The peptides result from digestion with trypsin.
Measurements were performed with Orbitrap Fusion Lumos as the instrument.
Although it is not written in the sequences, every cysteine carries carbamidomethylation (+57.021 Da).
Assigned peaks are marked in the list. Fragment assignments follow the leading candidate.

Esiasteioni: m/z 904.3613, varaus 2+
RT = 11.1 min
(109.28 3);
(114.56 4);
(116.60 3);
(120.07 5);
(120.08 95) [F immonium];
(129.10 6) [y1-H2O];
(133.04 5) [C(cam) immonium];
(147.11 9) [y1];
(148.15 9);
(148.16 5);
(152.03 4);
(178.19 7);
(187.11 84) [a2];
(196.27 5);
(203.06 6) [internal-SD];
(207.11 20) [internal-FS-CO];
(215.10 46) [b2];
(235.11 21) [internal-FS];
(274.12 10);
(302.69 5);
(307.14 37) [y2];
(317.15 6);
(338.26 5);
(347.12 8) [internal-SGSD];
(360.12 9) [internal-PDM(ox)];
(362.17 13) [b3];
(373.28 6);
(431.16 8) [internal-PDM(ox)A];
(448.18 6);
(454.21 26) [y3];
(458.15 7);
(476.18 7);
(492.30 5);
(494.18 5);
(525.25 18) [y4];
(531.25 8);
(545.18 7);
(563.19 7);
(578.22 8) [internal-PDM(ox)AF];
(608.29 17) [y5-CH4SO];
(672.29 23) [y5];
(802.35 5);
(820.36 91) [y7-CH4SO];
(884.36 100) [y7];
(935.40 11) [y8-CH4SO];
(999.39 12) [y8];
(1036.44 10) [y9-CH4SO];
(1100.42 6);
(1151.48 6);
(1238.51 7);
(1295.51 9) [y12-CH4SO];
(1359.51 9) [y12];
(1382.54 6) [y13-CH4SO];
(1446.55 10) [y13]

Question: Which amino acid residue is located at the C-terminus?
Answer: Lysine, i.e. K.

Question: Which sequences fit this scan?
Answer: DVFSGSDTDPDM(ox)AFCK, 99%

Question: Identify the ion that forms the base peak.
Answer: The signal at m/z 884.36 corresponds to y7, namely the last 7 residues (PDMAFCK), charge 1+.